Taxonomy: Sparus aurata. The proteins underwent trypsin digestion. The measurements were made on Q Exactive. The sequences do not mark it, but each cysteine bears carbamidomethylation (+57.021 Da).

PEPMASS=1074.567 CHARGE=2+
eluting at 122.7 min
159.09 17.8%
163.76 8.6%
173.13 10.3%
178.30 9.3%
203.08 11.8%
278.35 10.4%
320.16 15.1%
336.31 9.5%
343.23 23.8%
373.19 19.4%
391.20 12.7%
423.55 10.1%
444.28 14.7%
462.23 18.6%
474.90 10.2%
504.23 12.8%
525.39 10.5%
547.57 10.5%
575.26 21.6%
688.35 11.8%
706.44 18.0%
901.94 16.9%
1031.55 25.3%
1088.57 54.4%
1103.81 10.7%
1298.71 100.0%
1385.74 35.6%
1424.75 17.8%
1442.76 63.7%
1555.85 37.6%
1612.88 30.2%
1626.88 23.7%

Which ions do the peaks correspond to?
y12 at 1298.71, y14 at 1442.76, y10 at 1088.57, y15 at 1555.85, y13 at 1385.74, y9 at 1031.55, y3 at 343.23, y16 at 1626.88, b6-H2O at 575.26, int. PFQ at 373.19, y14-H2O at 1424.75, int. AFT at 320.16, y4 at 444.28, b5-H2O at 504.23, int. AFTA at 391.20, b2 at 203.08, b7-H2O at 688.35

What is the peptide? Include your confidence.
MAFTAALGSPIGPFQQSTPVK
Confidence: 90%
Runners-up: none

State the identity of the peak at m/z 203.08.
m/z 203.08 is b2: the first 2 residues (MA), charge 1+.